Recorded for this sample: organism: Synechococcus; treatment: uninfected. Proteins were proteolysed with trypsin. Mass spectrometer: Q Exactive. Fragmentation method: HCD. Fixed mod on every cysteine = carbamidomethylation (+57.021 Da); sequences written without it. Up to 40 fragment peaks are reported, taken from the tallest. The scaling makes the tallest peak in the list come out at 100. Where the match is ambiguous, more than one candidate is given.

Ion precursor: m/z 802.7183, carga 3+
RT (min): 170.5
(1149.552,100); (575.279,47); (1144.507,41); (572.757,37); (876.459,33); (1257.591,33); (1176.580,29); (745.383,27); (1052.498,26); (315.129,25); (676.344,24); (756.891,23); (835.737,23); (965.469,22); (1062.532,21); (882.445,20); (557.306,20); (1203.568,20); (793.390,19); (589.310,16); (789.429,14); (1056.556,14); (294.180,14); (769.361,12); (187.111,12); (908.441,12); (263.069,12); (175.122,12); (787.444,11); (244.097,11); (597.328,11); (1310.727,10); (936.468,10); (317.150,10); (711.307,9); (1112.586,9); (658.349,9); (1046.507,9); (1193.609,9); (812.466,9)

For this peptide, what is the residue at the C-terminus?
Arginine, symbol R.

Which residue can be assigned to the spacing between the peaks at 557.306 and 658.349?
They sit 101.043 apart, and that matches threonine (T) (residue mass 101.048).

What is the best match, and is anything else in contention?
LANAHDFIM(ox)DLPSGYSTPVGER, probability 99%

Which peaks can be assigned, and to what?
557.306 is y5, 658.349 is y6, 745.383 is y7, 908.441 is y8, 965.469 is y9, 1052.498 is y10, 1149.552 is y11, 575.279 is y11++, 769.361 is b7, 882.445 is b8, 1144.507 is b10, 572.757 is b10++, 1257.591 is b11, 1203.568 is prec++, 263.069 is internal-M(ox)D